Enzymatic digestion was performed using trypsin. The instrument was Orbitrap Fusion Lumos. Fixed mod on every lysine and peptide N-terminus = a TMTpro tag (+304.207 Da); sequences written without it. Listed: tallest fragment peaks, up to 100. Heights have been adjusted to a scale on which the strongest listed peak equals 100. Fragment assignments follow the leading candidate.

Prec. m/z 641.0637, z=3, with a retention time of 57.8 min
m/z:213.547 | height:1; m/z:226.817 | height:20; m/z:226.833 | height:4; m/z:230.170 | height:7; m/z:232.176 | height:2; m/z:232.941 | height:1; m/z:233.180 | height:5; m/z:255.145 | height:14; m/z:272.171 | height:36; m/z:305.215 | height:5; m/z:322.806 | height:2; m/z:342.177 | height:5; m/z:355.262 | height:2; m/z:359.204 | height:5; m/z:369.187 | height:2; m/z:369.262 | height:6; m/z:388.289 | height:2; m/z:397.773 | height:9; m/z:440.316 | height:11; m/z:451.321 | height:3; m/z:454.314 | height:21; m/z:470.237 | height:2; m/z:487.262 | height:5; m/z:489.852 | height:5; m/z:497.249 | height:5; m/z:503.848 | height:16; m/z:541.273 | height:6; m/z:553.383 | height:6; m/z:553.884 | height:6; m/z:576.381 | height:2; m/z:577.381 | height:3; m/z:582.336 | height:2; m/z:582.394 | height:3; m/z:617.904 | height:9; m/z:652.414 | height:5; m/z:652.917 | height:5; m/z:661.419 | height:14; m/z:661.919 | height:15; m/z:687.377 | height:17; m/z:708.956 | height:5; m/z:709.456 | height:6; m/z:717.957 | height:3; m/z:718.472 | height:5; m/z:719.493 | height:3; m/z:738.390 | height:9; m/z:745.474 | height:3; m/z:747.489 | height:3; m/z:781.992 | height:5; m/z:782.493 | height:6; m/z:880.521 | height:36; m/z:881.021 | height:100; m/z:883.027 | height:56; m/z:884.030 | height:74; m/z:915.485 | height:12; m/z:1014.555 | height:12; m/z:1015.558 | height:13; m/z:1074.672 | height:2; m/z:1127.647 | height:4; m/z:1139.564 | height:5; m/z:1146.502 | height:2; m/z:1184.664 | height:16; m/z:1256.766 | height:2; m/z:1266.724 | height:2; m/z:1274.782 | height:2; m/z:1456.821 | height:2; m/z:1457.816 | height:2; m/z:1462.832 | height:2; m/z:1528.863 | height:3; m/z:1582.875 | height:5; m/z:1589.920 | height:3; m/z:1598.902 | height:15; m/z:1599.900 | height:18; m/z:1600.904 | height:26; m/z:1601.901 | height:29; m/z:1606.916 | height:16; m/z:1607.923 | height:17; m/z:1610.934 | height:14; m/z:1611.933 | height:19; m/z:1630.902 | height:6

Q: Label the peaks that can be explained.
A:
272.171: y2
359.204: y3
487.262: y4
687.377: y6
915.485: y8
1014.555: y9
1127.647: y10
1184.664: y11
369.262: b1(2+)
397.773: b2(2+)
454.314: b3(2+)
503.848: b4(2+)
553.383: b5(2+)
617.904: b6(2+)
661.419: b7(2+)
717.957: b8(2+)
781.992: b9(2+)
255.145: y2-NH3
342.177: y3-NH3
470.237: y4-NH3
582.336: y5-H2O
652.414: b7-H2O(2+)
708.956: b8-H2O(2+)
305.215: cleaved tag
553.884: b5(2+) isotope
652.917: b7-H2O(2+) isotope
661.919: b7(2+) isotope
709.456: b8-H2O(2+) isotope
782.493: b9(2+) isotope
1015.558: y9 isotope

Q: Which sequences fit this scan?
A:
1) KGIVVESIQSPR, 0.99

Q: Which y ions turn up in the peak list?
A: y2, y3, y4, y6, y8, y9, y10 and y11.

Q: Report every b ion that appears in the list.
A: b1, b2, b3, b4, b5, b6, b7, b8 and b9.

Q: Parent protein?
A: Sco1/SenC family protein (Bd3223, Q6MID8), residues 190 to 201.